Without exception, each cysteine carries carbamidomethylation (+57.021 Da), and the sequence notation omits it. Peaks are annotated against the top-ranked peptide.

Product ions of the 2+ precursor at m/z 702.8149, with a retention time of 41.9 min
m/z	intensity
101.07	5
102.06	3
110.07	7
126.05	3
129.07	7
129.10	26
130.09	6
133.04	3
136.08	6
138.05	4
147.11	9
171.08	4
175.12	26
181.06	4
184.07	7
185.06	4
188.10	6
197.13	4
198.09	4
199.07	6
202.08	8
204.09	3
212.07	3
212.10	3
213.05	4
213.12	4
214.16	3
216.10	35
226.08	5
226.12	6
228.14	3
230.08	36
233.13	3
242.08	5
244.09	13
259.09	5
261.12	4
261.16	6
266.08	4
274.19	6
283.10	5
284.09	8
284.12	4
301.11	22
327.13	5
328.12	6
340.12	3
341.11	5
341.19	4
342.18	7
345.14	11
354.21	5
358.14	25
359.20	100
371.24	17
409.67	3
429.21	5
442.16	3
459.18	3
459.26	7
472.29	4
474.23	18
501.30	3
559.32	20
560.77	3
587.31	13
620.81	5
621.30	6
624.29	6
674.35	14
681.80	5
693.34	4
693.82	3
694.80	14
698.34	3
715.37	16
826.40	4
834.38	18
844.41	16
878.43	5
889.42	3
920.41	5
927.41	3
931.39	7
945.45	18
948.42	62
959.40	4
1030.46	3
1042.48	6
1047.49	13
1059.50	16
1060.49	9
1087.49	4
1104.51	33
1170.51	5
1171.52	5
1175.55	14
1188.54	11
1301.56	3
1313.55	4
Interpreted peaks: y1 175.12 | y2 274.19 | y3 371.24 | y4 472.29 | y5 559.32 | y6 674.35 | y7 834.38 | y8 948.42 | y9 1047.49 | y10 1104.51 | y11 1175.55 | b2 230.08 | b3 301.11 | b4 358.14 | y3-NH3 354.21 | y8-NH3 931.39 | y9-NH3 1030.46 | y10-NH3 1087.49 | b2-H2O 212.07 | b2-NH3 213.05 | b3-H2O 283.10 | b3-NH3 284.09 | b4-H2O 340.12 | b4-NH3 341.11 | a2 202.08 | int(AGV) 228.14 | int(DAG) 244.09 | int(AGVN) 342.18 | immonium C(cam) 133.04
Likeliest peptide: NDAGVNCDSTPVR
How sure: 0.99
Mods: only the fixed ones; Molecular formula: C54H89N19O23S; Calculated mass: 1403.6099 Da; Precursor error: +3.8 ppm; Matched intensity: 41%; Cleavages seen: 11 of 12; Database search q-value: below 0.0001; Protein: SRCR domain-containing protein (DPMN_025980, A0A9D4LSD3); Location: 239-251; Residues the ladder does not order: N1-D2

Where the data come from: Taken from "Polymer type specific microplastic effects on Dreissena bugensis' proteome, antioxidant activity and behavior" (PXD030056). Species of origin: Dreissena rostriformis bugensis. Sample conditions: material: digestive gland. Proteolysis was carried out with trypsin. MS used: Q Exactive HF-X.